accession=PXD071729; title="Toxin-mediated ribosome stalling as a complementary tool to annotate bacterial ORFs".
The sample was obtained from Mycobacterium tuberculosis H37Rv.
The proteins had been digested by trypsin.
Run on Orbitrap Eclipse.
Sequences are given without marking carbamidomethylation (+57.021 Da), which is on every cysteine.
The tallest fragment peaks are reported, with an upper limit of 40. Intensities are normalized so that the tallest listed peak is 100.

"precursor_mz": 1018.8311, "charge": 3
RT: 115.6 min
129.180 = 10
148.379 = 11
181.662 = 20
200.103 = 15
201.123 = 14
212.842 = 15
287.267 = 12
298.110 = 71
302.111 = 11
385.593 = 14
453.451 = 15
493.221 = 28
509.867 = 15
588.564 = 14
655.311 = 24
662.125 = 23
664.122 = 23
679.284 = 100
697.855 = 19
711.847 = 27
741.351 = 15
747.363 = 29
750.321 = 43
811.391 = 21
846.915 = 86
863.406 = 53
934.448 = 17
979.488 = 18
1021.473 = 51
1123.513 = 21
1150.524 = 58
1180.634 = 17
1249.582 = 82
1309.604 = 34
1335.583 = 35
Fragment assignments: 200.103 is internal AQ; 201.123 is internal LS; 493.221 is y4; 655.311 is b14²⁺; 679.284 is y6; 711.847 is b15²⁺; 747.363 is b16²⁺; 750.321 is y7; 811.391 is b17²⁺; 846.915 is b18²⁺; 863.406 is y8; 934.448 is y9; 979.488 is b10; 1021.473 is y10; 1150.524 is y11; 1249.582 is y12; 1309.604 is b14
Best candidate: DGLVSAAHDLSEGGLAQAIVESALAGETGCR
Posterior probability: 0.90
Could also be: none found
Mods: only the fixed ones
Formula: C126H208N38O48S
Precursor mass error: -0.3 ppm
Intensity explained: 66%
Protein's organism: Mycobacterium tuberculosis
Order not shown by the fragments: D1-L10, S11-G14, G26-E27, T28-R31